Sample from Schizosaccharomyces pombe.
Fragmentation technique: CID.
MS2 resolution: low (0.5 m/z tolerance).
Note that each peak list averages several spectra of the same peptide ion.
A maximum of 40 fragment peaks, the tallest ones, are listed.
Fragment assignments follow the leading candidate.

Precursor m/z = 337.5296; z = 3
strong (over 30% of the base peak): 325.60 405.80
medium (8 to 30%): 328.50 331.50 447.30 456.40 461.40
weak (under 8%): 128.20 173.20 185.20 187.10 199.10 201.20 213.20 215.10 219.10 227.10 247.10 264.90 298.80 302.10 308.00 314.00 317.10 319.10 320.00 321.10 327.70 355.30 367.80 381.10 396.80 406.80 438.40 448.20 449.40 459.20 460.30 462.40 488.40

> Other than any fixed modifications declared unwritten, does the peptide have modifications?
No, nothing to report.

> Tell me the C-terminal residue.
Arginine, R.

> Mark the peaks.
201.20 → b_2+
331.50 → parent-H2O+++
405.80 → y_7++
447.30 → y_8-H2O++
456.40 → y_8++

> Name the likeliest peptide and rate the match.
VTTLGHVQR
Confidence: probable, 95%
Other contenders: none found

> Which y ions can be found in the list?
y7 and y8.